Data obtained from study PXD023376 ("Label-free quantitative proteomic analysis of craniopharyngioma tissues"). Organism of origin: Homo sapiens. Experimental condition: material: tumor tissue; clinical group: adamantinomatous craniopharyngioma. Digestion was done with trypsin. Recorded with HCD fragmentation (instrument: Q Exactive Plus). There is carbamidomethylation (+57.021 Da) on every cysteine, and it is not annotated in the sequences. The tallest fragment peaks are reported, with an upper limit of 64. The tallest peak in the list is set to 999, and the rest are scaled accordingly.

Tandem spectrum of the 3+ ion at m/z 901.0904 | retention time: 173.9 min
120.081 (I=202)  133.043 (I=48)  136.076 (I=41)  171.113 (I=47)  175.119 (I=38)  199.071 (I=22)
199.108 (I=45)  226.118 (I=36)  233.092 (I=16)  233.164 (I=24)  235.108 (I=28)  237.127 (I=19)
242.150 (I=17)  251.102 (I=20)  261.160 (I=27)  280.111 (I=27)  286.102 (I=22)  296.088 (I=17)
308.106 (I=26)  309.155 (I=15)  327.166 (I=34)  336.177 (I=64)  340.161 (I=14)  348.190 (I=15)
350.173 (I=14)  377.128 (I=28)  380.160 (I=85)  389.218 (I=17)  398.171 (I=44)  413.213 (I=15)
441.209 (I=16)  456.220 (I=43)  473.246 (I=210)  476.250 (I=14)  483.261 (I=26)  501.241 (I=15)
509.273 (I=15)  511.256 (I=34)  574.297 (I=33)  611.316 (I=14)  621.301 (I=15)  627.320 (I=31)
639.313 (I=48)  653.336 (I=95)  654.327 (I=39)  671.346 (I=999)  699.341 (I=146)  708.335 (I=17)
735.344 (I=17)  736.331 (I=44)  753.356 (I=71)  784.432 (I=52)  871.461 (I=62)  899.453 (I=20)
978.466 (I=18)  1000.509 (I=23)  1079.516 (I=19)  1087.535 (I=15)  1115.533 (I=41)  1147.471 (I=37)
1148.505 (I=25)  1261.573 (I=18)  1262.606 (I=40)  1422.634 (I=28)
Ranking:
- YSFLQNPQTSLCFS[+27.9949]ESIPTPSNR - highly likely
PTMs: formylation on S14; Molecular formula: C118H177N31O40S; Calculated monoisotopic mass: 2700.2490 Da; Error: +0.1 ppm; Backbone bonds with an ion: 17 of 22; Residues the ladder does not order: Y1-S2, P7-Q8, S10-L11, P20-N22
What each peak is:
175.12 y1
473.25 y4
237.13 y4^2+
574.30 y5
671.35 y6
336.18 y6^2+
784.43 y7
871.46 y8
1000.51 y9
1115.53 y10
1262.61 y11
1422.63 y12
251.10 b2
398.17 b3
511.26 b4
639.31 b5
753.36 b6
978.47 b8
1079.52 b9
456.22 y4-NH3
653.34 y6-H2O
654.33 y6-NH3
233.09 b2-H2O
380.16 b3-H2O
621.30 b5-H2O
735.34 b6-H2O
736.33 b6-NH3
483.26 a4
611.32 a5
171.11 internal PT-CO
199.11 internal PT
226.12 internal PQ
233.16 internal FL-CO
235.11 internal SF
242.15 internal LQ
261.16 internal FL
280.11 internal CF-CO
308.11 internal CF
309.16 internal PQT-H2O
327.17 internal PQT
340.16 internal QNP
348.19 internal SFL
389.22 internal FLQ
441.21 internal NPQT
476.25 internal SFLQ
120.08 Imm-F
133.04 Imm-C(cam)
136.08 Imm-Y